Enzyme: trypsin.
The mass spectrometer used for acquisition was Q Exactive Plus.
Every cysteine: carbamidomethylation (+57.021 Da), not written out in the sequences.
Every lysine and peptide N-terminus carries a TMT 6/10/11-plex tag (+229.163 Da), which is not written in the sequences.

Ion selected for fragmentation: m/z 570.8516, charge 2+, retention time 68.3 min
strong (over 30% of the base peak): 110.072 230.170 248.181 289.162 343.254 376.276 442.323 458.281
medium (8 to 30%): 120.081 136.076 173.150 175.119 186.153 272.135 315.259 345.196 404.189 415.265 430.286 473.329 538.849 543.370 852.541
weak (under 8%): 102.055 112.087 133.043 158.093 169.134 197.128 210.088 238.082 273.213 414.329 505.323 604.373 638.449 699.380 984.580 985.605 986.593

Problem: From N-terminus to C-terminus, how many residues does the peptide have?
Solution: The peptide is 8 residues long.

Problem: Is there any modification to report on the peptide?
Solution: Yes, the peptide has deamidation on N6.

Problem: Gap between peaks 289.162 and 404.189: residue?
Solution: The interval measures 115.027 and matches asparagine (N) with deamidation, residue mass 115.027.

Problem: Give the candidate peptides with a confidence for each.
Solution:
1. LVPVVN[Deamidated]NR - 0.99

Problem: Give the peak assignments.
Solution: tag ion 230.170; y2 289.162; b1 343.254; b2 442.323; y1 175.119; y2-NH3 272.135; a1 315.259; b6 852.541; y3 404.189; a2 414.329; y1-NH3 158.093; y6 699.380; Imm-R-NH3 112.087; b4 638.449